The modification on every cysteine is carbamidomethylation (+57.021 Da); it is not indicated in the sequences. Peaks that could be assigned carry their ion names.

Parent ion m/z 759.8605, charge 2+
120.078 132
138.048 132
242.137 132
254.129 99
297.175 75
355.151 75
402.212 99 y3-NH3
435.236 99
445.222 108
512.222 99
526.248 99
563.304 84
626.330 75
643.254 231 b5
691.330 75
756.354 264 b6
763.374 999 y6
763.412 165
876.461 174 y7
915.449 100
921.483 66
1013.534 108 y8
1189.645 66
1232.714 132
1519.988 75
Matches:
* FNDEHIPCSPFR	0.90
Modified residues: only the fixed ones
Molecular formula: C67H95N19O20S
Theoretical neutral mass: 1517.6721 Da
Precursor error: +22.6 ppm
Bond coverage: 3 of 11
Measured neutral mass: 1517.706 Da
Order taken from the database: F1-E4, P7-R12

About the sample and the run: Material from Schistosoma haematobium was analysed. The sample: run type: fraction series; strain: Egyptian strain; extract: OFFGEL fraction, trypsin digest; fraction: 9. Enzyme used for proteolysis: trypsin. Measurements were performed with TripleTOF 5600 as the instrument.